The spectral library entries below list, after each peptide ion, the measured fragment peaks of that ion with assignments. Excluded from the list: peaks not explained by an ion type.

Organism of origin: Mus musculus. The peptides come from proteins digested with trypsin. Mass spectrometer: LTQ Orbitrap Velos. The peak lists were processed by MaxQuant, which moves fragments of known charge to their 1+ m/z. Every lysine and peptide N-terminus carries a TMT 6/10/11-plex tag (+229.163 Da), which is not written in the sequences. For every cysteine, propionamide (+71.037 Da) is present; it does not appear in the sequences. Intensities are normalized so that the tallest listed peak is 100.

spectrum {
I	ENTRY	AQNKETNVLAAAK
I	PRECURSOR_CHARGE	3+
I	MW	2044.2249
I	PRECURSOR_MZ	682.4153
(230.1691, 100) = intact tag
(447.3105, 58) = y2
(515.3032, 37) = b5++
(518.3469, 33) = y3
(589.3832, 70) = y4
(702.4713, 64) = y5
(764.4532, 48) = b10++
(799.9677, 29) = b11++
(1244.6963, 52) = b7
(1343.7690, 83) = b8
(1456.8458, 79) = b9
}
Confidence: very strong

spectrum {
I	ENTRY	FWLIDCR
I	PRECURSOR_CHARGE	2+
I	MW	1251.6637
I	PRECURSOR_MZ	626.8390
(112.0873, 4) = Imm-R-NH3
(158.0928, 7) = y1-NH3
(159.0920, 11) = Imm-W
(175.1195, 17) = y1
(230.1709, 35) = intact tag
(262.0856, 3) = int. DC-CO
(272.1758, 5) = int. WL-CO
(290.0808, 2) = int. DC
(300.1724, 5) = int. WL
(332.1398, 13) = y2-NH3
(349.1663, 100) = y2
(349.2459, 12) = a1
(377.2398, 24) = b1
(447.1665, 4) = y3-NH3
(464.1950, 3) = y3
(535.3237, 6) = a2
(563.3201, 25) = b2
(577.2756, 3) = y4
(648.4126, 3) = a3
(676.4045, 24) = b3
(690.3623, 5) = y5
(789.4926, 6) = b4
(876.4401, 10) = y6
(904.5153, 21) = b5
(1252.6754, 10) = precursor
}
Confidence: very strong

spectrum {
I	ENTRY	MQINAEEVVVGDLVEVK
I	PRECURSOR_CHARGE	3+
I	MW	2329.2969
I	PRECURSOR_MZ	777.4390
(102.0549, 10) = Imm-E
(171.1492, 7) = int. VV-CO
(199.1466, 5) = int. VV
(259.0927, 13) = int. EE
(272.1241, 9) = int. VGD
(328.1862, 4) = int. EVV
(376.2773, 42) = y1
(475.3474, 25) = y2
(586.3777, 5) = y3-H2O
(602.3543, 7) = b3
(604.3882, 53) = y3
(703.4570, 46) = y4
(716.3976, 11) = b4
(787.4396, 18) = b5
(816.5406, 6) = y5
(916.4785, 37) = b6
(931.5748, 6) = y6
(988.5942, 42) = y7
(1045.5237, 100) = b7
(1087.6547, 21) = y8
(1144.5869, 69) = b8
(1243.6584, 28) = b9
}
Confidence: very strong

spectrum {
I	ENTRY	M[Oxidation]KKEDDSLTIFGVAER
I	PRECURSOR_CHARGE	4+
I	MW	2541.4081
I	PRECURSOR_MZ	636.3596
(120.0821, 1) = Imm-F
(175.1205, 1) = y1
(531.2956, 5) = y5
(678.3654, 7) = y6
(791.4550, 2) = y7
(892.5002, 2) = y8
(1092.6208, 2) = y10
(1335.8059, 1) = b5
(1450.8362, 3) = b6
(1650.9604, 1) = b8
(1752.0020, 4) = b9
(1865.0865, 5) = b10
(2012.1576, 2) = b11
(2069.1780, 1) = b12
(2542.4446, 100) = precursor
}
Confidence: very strong